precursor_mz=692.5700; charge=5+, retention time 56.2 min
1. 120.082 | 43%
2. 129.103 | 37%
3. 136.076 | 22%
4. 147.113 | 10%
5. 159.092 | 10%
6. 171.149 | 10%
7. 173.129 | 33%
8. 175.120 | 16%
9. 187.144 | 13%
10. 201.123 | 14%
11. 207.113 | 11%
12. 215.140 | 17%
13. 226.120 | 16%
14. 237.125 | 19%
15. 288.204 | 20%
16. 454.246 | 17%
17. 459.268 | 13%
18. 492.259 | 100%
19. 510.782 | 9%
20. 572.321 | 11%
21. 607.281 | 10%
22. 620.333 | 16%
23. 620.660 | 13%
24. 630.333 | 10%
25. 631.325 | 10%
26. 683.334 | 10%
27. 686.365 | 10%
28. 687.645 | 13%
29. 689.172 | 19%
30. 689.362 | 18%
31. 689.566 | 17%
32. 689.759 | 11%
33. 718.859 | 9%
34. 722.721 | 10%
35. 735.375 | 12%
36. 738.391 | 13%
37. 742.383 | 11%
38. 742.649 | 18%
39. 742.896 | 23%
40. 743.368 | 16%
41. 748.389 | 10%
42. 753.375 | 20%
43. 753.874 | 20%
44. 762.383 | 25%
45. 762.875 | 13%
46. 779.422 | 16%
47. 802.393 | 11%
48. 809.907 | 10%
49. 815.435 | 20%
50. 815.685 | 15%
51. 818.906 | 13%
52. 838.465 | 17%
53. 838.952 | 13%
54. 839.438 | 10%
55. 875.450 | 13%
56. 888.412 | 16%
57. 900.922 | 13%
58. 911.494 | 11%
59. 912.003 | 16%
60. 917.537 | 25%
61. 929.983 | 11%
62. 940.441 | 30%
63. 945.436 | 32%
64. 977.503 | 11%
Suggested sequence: SLGERVHQLEDTASIFSLKEIQLQKDPGYR via the M+1 peak [65%]; else SLGERVHQLEDTASIFSLKEIQLQ[Deamidated]KDPGYR [20%]
The 1 Da shift has two readings: isotope or deamidation.
Species: Homo sapiens
Neutral mass: 3457.814 Da (M+1 peak)
Peak identities (top candidate): 120.082 is imm F, 136.076 is imm Y, 173.129 is a2, 175.120 is y1, 201.123 is b2, 454.246 is b8^2+, 492.259 is y4, 510.782 is b9^2+, 607.281 is y5, 683.334 is b12^2+, 718.859 is b13^2+, 735.375 is y6, 753.375 is b14-H2O^2+, 753.874 is b14-NH3^2+, 762.383 is b14^2+, 779.422 is b7, 809.907 is b15-H2O^2+, 818.906 is b15^2+, 911.494 is y15^2+, 912.003 is y15^2+ 13C

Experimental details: The sample comes from Homo sapiens. Digestion: trypsin. The data were collected using HCD fragmentation.